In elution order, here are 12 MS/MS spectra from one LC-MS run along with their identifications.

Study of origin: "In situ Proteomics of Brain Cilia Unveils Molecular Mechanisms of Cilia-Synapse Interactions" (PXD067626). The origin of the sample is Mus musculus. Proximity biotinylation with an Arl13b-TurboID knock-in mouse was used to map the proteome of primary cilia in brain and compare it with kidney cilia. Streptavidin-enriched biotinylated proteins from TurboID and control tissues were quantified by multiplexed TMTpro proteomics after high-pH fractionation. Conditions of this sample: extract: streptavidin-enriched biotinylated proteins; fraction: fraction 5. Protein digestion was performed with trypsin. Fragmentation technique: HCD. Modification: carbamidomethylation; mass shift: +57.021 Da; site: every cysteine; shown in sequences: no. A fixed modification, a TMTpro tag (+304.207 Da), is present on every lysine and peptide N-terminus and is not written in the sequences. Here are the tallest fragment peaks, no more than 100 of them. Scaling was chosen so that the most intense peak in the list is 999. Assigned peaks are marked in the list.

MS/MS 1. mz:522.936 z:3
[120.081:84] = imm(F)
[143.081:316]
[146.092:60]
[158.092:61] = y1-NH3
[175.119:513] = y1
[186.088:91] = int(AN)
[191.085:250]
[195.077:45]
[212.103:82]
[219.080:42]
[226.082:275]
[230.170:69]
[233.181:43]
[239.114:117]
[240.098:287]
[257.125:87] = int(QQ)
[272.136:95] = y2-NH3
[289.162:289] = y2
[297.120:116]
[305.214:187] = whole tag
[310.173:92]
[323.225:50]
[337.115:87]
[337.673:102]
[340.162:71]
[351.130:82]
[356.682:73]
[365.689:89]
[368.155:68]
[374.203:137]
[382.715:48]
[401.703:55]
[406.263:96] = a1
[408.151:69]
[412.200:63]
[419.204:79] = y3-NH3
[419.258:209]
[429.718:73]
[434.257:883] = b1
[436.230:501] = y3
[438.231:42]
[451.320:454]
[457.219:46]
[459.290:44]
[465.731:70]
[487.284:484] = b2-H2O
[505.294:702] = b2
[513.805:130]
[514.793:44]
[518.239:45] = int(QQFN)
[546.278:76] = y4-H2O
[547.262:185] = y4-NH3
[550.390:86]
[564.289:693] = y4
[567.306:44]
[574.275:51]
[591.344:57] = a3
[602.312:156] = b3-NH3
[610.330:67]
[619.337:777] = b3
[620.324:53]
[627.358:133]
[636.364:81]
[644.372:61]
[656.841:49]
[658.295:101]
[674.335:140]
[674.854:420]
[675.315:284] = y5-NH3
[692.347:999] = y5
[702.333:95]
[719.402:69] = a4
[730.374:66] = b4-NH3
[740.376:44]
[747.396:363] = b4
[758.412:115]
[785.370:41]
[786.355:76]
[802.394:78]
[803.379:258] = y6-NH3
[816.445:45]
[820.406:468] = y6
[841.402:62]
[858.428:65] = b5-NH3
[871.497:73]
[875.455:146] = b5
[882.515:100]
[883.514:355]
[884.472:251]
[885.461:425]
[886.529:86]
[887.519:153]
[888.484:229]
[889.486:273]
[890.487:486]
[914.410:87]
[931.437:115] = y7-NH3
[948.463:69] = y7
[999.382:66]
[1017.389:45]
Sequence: EANQQQQFNR
Probability: 99%
Molecular formula: C59[13C]7H104N20[15N]2O22 | Calculated mass: 1565.7871 Da | Matched intensity: 52% | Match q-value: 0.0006 | Species: Mus musculus

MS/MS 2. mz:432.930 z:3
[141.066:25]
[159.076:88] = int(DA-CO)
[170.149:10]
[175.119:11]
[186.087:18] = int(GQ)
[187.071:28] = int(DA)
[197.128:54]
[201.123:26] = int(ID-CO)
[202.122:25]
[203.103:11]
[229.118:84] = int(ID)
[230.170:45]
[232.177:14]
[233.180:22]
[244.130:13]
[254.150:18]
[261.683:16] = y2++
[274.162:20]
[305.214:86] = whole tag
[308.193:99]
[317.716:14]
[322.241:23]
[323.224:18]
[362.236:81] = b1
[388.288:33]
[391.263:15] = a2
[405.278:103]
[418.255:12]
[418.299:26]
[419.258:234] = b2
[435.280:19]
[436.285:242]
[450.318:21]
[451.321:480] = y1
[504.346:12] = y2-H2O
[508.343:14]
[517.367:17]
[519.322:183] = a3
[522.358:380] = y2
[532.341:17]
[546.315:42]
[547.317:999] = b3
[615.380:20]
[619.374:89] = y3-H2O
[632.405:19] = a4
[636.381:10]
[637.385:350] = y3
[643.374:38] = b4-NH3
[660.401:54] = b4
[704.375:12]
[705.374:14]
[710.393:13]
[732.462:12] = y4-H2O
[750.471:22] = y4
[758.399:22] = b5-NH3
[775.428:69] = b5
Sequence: GGQIDAK
Probability: 99%
Molecular formula: C44[13C]14H99N11[15N]4O17 | Calculated mass: 1295.7694 Da | Matched intensity: 77% | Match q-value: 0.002 | Species: Mus musculus

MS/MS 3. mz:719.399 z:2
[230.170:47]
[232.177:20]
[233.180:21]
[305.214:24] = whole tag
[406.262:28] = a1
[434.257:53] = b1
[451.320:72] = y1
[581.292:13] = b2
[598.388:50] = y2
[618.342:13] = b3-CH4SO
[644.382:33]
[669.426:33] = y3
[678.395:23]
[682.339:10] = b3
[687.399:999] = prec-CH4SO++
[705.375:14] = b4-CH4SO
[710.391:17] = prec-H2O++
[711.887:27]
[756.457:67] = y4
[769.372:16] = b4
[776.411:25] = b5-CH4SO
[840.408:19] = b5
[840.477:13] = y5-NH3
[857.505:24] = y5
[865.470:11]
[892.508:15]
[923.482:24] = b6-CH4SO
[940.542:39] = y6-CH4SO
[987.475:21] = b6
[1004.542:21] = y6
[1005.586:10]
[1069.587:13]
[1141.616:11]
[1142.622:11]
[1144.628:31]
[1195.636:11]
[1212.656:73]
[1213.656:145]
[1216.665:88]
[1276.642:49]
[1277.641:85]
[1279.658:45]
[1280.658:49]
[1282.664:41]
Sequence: EM(+15.99)TSAFK
Probability: 99%
Molecular formula: C51[13C]14H106N10[15N]4O19S | Calculated mass: 1436.7830 Da | Matched intensity: 65% | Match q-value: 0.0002 | Species: Mus musculus

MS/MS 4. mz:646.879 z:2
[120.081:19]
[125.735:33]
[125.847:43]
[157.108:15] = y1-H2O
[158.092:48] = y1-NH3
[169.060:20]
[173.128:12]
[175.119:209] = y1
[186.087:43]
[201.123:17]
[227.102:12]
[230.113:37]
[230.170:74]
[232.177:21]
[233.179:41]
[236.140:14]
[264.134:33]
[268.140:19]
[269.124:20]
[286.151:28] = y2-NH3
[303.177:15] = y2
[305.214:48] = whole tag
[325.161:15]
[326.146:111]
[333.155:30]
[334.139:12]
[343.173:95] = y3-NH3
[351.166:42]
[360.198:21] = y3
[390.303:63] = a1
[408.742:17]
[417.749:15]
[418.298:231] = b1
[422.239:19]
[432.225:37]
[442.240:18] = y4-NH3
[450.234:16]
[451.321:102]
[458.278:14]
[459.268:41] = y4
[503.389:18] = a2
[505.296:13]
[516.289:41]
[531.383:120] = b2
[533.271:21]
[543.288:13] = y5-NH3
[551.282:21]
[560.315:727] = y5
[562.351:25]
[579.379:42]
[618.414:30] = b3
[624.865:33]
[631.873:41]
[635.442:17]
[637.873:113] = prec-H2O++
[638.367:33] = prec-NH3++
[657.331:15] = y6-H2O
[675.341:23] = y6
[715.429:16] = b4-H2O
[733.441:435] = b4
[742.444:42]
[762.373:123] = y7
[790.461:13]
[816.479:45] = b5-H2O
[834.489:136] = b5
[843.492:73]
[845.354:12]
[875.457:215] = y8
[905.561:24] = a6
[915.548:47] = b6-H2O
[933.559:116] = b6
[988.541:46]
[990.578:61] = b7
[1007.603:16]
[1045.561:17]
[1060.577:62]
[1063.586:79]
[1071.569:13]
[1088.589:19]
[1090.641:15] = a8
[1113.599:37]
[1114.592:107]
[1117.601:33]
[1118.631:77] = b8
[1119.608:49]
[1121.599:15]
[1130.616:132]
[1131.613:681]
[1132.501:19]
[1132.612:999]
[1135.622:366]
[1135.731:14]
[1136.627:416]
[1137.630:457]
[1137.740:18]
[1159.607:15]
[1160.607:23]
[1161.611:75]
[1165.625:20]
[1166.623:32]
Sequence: LISDTVGQR
Probability: 99%
Molecular formula: C49[13C]7H98N14[15N]2O18 | Calculated mass: 1291.7421 Da | Matched intensity: 39% | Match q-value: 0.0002 | Species: Mus musculus

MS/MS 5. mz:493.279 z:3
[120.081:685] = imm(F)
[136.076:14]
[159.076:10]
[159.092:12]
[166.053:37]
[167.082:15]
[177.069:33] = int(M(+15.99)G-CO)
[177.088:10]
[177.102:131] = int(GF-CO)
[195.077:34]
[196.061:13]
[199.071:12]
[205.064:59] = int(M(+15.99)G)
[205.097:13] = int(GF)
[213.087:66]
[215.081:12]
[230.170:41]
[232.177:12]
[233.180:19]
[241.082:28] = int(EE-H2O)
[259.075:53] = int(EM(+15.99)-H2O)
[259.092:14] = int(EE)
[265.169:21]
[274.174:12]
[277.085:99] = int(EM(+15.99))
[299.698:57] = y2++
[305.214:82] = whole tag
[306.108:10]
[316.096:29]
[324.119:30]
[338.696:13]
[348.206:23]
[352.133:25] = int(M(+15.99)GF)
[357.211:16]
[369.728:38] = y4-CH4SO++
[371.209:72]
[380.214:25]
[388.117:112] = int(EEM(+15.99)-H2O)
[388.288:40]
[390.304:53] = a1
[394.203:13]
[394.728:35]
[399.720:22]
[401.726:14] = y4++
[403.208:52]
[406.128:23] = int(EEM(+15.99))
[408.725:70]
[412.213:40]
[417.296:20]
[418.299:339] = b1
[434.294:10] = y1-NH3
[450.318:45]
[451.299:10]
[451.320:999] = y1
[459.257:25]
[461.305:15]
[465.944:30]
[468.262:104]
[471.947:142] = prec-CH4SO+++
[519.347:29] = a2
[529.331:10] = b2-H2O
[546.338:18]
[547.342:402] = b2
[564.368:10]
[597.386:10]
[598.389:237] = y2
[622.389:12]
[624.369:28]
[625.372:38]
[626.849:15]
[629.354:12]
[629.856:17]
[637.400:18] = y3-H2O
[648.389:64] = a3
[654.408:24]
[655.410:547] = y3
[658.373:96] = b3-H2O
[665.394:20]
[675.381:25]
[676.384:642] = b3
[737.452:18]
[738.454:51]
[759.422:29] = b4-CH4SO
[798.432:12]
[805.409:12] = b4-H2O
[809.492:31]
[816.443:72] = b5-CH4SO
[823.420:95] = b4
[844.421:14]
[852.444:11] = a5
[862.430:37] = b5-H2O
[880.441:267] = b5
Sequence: LEEM(+15.99)GFK
Probability: 95%
Molecular formula: C54[13C]14H110N10[15N]4O19S | Calculated mass: 1476.8143 Da | Matched intensity: 80% | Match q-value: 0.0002

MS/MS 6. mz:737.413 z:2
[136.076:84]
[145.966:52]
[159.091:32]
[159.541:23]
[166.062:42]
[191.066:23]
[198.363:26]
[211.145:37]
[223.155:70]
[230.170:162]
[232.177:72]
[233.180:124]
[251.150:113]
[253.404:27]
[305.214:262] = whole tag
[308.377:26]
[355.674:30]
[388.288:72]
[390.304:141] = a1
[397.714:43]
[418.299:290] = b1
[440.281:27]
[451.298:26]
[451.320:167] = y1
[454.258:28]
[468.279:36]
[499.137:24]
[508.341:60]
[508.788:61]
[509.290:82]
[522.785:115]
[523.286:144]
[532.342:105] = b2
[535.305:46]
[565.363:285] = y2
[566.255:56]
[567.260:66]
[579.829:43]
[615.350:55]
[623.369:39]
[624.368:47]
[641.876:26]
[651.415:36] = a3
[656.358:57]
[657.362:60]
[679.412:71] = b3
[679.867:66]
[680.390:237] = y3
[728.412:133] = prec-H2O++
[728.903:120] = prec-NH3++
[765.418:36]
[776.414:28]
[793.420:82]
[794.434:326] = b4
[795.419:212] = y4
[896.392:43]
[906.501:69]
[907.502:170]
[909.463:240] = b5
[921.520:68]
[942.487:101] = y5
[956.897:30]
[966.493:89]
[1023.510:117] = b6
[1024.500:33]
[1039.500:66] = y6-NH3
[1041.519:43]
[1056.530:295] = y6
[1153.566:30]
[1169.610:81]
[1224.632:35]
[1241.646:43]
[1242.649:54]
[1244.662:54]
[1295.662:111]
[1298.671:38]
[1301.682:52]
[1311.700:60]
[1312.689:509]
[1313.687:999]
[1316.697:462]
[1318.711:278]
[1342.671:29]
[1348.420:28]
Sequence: INFDDNK
Probability: 99%
Molecular formula: C53[13C]14H106N12[15N]4O20 | Calculated mass: 1472.8120 Da | Matched intensity: 36% | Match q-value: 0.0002 | Species: Mus musculus

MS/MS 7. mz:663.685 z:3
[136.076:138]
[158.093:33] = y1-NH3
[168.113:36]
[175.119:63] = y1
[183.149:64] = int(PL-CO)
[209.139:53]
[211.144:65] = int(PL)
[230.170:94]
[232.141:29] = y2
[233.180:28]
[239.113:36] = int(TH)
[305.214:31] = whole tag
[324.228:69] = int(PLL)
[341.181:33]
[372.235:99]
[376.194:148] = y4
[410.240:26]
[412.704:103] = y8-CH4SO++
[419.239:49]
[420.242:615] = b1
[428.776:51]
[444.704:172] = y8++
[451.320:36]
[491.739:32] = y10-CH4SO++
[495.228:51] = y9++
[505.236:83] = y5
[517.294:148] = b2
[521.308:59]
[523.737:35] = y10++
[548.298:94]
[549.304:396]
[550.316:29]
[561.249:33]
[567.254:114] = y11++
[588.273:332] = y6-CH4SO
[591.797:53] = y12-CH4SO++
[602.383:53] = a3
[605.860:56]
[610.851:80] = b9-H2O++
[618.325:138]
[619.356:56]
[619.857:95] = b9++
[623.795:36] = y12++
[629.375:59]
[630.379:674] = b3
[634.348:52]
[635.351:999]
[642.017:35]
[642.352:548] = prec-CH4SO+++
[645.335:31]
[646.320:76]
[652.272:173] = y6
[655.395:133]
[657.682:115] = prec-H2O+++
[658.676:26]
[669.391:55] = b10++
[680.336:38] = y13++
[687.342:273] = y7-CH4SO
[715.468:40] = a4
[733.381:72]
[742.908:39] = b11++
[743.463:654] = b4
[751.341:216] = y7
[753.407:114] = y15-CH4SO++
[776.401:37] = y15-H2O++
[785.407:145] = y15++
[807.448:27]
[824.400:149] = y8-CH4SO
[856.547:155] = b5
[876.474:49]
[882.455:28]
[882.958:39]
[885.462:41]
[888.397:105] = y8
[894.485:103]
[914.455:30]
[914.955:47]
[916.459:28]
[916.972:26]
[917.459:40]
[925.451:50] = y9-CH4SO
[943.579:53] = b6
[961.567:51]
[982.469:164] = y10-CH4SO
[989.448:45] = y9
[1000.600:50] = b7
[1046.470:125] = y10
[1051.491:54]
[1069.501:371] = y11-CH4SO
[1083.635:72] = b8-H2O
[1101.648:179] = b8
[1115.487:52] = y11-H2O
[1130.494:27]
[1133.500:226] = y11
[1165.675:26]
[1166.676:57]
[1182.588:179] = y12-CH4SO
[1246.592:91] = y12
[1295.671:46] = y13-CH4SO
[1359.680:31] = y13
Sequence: DPLLLSGTHVM(+15.99)EGSGR
Probability: 99%
Molecular formula: C78[13C]7H142N22[15N]2O28S | Calculated mass: 1988.0322 Da | Matched intensity: 68% | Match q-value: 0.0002 | Species: Mus musculus

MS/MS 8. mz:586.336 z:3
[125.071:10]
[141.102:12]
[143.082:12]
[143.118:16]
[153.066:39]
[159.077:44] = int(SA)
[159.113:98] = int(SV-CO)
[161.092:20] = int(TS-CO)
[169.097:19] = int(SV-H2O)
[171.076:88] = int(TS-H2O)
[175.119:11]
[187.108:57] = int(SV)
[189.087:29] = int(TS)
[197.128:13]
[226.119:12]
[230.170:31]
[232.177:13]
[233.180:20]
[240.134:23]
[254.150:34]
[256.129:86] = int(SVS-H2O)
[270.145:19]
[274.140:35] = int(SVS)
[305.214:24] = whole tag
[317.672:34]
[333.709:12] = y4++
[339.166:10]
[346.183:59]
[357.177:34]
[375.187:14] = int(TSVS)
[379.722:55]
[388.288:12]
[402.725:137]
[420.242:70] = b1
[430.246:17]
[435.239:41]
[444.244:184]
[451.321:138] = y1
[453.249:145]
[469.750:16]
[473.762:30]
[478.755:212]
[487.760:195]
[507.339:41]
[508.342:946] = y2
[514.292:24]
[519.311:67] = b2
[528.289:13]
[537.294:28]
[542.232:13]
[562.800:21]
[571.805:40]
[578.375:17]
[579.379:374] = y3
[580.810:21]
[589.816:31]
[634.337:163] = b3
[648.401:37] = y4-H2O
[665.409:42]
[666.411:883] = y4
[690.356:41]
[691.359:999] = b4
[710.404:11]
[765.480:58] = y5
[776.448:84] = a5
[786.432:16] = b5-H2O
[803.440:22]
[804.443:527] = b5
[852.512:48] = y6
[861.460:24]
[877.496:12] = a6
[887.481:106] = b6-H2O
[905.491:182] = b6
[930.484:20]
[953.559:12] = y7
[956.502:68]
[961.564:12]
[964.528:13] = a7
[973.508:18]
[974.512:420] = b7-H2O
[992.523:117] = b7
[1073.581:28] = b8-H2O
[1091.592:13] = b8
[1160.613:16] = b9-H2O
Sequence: DVDGLTSVSAGK
Probability: 99%
Molecular formula: C63[13C]14H131N15[15N]4O26 | Calculated mass: 1755.9864 Da | Matched intensity: 75% | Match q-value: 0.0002 | Species: Mus musculus

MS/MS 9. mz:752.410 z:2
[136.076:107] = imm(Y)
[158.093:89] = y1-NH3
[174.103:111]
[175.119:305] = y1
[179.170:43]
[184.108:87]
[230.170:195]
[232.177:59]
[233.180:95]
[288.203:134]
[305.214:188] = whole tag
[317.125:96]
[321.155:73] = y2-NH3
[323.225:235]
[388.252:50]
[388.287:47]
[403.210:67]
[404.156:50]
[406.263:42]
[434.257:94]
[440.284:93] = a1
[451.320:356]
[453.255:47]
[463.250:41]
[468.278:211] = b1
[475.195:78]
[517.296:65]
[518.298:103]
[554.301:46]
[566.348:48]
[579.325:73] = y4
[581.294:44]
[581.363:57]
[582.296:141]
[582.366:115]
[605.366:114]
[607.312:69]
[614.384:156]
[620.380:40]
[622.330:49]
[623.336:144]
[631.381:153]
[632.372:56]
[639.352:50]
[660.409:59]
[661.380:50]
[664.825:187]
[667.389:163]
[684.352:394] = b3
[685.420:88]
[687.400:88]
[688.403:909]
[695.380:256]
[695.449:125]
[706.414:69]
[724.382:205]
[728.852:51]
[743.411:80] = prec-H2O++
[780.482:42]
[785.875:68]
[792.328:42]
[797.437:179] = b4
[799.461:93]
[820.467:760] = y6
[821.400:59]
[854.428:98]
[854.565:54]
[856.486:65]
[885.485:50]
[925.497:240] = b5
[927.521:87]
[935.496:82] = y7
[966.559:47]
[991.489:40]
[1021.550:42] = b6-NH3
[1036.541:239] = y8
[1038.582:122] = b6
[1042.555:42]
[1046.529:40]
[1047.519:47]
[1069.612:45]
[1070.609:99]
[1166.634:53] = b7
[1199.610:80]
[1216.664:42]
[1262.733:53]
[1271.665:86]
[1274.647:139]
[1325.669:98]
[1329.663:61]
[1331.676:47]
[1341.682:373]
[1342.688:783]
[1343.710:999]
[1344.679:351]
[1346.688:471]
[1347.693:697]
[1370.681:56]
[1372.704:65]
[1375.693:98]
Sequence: YTDIQLQYR
Probability: 99%
Molecular formula: C62[13C]7H107N15[15N]2O20 | Calculated mass: 1502.8054 Da | Matched intensity: 23% | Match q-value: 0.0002 | Species: Mus musculus

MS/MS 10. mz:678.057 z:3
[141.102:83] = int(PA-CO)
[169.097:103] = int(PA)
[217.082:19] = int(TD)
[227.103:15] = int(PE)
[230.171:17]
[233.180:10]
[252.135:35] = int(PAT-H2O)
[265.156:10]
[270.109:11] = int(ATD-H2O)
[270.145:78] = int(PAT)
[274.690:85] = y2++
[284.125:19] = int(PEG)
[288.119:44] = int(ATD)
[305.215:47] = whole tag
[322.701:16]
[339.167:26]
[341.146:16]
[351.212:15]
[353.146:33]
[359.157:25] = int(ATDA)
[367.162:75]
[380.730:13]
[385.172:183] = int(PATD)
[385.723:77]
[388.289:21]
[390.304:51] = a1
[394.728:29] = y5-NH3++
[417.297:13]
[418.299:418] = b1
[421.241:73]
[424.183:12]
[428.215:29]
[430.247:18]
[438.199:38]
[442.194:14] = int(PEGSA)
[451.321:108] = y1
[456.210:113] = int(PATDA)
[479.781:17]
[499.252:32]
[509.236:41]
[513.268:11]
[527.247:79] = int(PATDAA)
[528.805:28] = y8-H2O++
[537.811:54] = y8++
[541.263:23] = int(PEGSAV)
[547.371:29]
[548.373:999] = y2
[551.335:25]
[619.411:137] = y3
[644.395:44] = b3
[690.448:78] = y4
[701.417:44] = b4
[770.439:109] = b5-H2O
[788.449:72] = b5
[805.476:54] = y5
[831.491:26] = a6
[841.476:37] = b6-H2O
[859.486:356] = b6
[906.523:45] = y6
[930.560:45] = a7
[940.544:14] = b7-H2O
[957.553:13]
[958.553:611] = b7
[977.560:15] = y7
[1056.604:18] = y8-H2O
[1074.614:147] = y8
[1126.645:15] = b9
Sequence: IPEGSAVPATDAAPK
Probability: 99%
Molecular formula: C78[13C]14H152N18[15N]4O28 | Calculated mass: 2031.1498 Da | Matched intensity: 87% | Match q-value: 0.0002 | Species: Mus musculus

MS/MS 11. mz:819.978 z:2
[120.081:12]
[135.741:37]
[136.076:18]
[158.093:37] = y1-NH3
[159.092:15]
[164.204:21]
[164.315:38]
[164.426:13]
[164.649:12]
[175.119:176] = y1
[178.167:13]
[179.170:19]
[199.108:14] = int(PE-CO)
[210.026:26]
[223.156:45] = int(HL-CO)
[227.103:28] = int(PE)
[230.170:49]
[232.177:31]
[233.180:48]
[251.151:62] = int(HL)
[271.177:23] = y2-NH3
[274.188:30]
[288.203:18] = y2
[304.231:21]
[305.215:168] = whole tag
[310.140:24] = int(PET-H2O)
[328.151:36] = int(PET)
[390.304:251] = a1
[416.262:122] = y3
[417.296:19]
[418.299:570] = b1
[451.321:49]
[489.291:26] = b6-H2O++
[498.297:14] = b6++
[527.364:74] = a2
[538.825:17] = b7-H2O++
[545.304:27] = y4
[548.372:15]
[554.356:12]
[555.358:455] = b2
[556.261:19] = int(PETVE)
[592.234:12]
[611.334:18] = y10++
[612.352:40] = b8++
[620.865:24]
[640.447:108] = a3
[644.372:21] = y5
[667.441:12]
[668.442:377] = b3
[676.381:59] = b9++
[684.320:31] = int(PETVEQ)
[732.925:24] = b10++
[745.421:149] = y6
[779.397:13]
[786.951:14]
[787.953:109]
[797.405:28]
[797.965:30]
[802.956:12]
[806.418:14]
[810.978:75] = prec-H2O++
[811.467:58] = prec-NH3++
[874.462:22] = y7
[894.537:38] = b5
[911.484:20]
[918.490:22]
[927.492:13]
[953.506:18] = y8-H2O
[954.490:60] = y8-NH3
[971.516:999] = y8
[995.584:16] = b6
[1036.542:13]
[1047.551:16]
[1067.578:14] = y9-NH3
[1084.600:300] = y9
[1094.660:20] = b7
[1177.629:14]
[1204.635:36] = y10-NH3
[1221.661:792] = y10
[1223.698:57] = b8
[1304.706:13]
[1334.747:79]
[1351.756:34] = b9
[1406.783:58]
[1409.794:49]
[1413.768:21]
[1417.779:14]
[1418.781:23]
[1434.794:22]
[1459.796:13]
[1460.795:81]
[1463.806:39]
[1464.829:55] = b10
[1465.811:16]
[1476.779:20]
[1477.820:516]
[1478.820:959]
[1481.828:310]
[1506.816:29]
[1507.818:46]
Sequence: IHLPETVEQLR
Probability: 99%
Molecular formula: C67[13C]7H124N18[15N]2O21 | Calculated mass: 1637.9425 Da | Matched intensity: 64% | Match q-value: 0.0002 | Species: Mus musculus

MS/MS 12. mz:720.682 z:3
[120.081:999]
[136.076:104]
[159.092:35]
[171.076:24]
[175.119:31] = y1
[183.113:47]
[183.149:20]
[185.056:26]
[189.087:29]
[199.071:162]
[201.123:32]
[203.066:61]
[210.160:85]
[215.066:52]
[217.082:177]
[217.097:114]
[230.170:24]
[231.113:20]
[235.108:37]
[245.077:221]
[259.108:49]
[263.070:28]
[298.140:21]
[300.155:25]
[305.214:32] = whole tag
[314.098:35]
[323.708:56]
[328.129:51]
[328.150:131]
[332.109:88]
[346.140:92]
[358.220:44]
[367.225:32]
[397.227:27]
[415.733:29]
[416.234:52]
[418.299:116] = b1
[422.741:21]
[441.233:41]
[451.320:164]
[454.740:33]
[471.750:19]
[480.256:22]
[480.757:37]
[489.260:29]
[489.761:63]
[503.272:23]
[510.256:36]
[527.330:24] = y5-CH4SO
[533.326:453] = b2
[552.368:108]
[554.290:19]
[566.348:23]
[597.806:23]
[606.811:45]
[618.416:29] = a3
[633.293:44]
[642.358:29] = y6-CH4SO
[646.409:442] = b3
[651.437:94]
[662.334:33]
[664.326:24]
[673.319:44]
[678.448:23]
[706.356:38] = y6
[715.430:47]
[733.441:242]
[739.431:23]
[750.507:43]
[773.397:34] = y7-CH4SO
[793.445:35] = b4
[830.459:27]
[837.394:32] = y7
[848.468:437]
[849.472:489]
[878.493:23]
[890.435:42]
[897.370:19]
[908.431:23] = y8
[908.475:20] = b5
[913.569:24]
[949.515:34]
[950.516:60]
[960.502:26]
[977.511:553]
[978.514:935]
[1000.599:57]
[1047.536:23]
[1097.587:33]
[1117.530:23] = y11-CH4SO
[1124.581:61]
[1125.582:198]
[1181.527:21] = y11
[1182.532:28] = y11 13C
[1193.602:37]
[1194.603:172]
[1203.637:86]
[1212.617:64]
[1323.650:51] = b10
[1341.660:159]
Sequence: LDLM(+15.99)DAGTDAMDVLM(+15.99)GR
Probability: 85%
Molecular formula: C82[13C]7H151N21[15N]2O32S3 | Calculated mass: 2159.0233 Da | Matched intensity: 16% | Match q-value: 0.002 | Species: Mus musculus